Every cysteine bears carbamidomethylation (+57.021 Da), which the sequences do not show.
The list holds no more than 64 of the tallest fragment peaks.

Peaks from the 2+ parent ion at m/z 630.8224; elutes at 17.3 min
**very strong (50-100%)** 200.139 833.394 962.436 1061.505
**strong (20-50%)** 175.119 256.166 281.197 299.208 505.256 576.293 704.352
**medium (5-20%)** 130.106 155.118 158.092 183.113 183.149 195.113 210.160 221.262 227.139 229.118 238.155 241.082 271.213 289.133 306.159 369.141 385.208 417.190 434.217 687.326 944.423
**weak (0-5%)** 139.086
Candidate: AKVEEQAAQMR [0.99]
Calculated monoisotopic mass: 1259.6292 Da; Matched intensity: 82%; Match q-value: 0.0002; Organism: Equus caballus; Measured neutral mass: 1259.630 Da; Order not fixed by the main ion series: A1-K2
Fragment annotation:
158.092: y(1)-NH3
175.119: y(1)
183.113: b(2)-NH3
200.139: b(2)
229.118: internal-VE
271.213: a(3)
281.197: b(3)-H2O
289.133: y(2)-NH3
299.208: b(3)
306.159: y(2)
417.190: y(3)-NH3
434.217: y(3)
505.256: y(4)
576.293: y(5)
687.326: y(6)-NH3
704.352: y(6)
833.394: y(7)
944.423: y(8)-H2O
962.436: y(8)
1061.505: y(9)

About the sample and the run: Sample organism: Equus caballus. Recorded for this sample: material: synovial fluid; health: healthy; collection: post mortem, abattoir; extract: ProteoMiner low-abundance protein enrichment, on-bead tryptic digest. Digested with trypsin. The experiment used Q Exactive as its mass spectrometer.